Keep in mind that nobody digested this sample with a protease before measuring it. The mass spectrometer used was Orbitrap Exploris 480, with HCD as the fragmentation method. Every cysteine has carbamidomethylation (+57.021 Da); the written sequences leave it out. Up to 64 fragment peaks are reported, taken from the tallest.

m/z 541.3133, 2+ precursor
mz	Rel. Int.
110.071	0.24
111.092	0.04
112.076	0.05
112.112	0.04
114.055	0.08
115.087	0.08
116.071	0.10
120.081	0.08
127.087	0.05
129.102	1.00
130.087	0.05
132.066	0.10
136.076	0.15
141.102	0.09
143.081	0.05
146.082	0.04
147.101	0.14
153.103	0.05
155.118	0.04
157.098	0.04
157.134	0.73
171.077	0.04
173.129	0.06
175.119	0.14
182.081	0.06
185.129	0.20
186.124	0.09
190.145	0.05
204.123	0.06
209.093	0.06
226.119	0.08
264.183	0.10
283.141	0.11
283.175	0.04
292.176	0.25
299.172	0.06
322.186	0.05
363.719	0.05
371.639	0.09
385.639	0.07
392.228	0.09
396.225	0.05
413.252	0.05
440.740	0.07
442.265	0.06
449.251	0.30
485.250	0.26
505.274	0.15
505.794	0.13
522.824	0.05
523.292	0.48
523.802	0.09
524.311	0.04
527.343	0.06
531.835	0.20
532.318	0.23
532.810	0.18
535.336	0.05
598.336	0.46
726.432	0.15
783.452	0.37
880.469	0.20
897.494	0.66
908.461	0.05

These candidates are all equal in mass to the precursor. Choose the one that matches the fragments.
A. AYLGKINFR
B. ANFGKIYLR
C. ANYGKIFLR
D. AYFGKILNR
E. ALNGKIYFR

Select E (ALNGKIYFR).

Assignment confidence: 0.99
Assigned peaks:
120.081: immonium F
136.076: immonium Y
157.134: a2
175.119: y1
185.129: b2
186.124: int. GK
299.172: b3
322.186: y2
363.719: y5^2+
392.228: y6^2+
413.252: int. LNGK
440.740: y7-17^2+
449.251: y7^2+
485.250: y3
505.794: y8^2+
598.336: y4
726.432: y5
783.452: y6
880.469: y7-17
897.494: y7